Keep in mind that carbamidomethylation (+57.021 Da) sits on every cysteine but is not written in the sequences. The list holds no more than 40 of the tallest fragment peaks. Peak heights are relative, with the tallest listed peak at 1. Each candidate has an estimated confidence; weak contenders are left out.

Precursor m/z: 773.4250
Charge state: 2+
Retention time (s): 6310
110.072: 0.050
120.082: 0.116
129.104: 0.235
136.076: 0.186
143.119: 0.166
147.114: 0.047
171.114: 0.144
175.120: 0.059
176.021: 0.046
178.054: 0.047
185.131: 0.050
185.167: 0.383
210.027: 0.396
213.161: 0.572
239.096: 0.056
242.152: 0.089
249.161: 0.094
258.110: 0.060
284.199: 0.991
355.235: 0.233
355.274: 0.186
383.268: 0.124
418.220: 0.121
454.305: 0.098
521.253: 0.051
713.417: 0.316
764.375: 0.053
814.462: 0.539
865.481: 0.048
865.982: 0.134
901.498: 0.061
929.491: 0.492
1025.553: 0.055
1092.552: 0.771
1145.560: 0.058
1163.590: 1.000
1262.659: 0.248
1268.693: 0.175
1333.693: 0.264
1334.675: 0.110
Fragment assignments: y1 = 175.12, y3 = 418.22, y6 = 713.42, y7 = 814.46, y8 = 929.49, y9 = 1092.55, y10 = 1163.59, y11 = 1262.66, y12 = 1333.69, b2 = 213.16, b3 = 284.20, b4 = 383.27, b5 = 454.31, a2 = 185.17, a4 = 355.27, AV-CO internal = 143.12, AV internal = 171.11, LA internal = 185.13, AVA internal = 242.15, LAVA internal = 355.24, imm. Y = 136.08
What it could be:
- VLAVAYDTPVVGWR (prob. 0.99)
Modifications: none
Theoretical neutral mass: 1544.8351 Da
Mass error: +0.2 ppm
Bond coverage: 9 of 13
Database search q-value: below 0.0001
Neutral mass: 1544.835 Da
Order not fixed by the main ion series: V1-L2, P9-V11, G12-W13

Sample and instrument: Proteins were subjected to digestion with trypsin. Run on Q Exactive.